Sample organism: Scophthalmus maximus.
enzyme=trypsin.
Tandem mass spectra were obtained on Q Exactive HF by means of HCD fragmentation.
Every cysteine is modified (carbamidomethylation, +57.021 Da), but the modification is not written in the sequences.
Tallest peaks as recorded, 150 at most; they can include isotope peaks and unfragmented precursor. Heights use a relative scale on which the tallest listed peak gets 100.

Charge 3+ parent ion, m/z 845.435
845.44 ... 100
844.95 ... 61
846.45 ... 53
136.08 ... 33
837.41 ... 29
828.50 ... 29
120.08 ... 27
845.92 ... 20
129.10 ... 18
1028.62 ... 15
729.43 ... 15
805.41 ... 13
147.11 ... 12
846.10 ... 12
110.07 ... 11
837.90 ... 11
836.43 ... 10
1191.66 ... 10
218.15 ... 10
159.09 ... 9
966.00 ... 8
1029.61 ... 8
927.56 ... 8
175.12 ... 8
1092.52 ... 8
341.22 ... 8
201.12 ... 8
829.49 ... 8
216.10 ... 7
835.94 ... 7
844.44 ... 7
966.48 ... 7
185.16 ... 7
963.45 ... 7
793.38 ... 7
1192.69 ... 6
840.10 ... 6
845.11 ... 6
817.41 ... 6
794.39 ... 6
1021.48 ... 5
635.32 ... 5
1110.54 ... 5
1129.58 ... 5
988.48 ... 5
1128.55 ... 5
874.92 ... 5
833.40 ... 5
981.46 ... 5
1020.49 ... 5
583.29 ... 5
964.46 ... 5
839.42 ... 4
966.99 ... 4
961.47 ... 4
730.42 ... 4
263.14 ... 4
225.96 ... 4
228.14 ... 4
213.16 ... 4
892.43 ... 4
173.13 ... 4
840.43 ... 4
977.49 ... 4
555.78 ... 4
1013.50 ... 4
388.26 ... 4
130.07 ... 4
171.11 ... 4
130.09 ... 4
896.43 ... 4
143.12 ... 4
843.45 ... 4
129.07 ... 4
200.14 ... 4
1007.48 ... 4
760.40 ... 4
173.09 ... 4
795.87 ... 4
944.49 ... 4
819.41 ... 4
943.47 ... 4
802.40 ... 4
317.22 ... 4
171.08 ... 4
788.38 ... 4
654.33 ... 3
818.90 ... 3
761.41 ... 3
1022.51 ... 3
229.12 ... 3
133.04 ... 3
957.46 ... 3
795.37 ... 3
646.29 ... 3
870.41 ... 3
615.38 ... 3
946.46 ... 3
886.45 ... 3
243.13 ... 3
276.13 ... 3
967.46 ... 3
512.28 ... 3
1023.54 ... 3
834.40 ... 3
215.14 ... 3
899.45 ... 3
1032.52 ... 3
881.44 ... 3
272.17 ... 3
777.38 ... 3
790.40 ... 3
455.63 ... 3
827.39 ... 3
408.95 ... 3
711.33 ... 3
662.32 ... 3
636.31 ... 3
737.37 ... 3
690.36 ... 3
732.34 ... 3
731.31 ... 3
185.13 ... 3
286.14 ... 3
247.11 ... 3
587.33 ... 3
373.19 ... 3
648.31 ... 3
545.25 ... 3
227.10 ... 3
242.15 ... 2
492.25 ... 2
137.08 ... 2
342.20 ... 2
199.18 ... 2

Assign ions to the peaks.
y(1) (147.11); y(2) (218.15); y(3) (317.22); y(4) (388.26); y(6) (615.38); y(7) (729.43); y(8) (828.50); y(9) (927.56); y(10) (1028.62); y(11) (1191.66); b(2) (213.16); b(3) (341.22); b(5) (635.32); b(7) (793.38); b(9) (981.46); b(10) (1128.55); y(1)-18 (129.10); y(1)-17 (130.09); y(2)-18 (200.14); y(2)-17 (201.12); y(11)-18^2 (587.33); b(9)-18 (963.45); b(10)-18 (1110.54); a(2) (185.16); prec-18^3 (839.42); prec^3 (845.44); internal AVA (242.15); immonium F (120.08); immonium Y (136.08); immonium Y M+1 (137.08); b(7) M+1 (794.39); b(9)-18 M+1 (964.46)

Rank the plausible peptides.
1. VLQFM[Oxidation]GTSTFSQYTVVNQVAVAK | confident, 99%

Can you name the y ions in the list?
y1, y2, y3, y4, y6, y7, y8, y9, y10 and y11.

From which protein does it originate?
S-(hydroxymethyl)glutathione dehydrogenase (SMAX5B_003413, A0A2U9CJW7), residues 665 to 687; the same sequence is also encoded elsewhere (other genes: 2).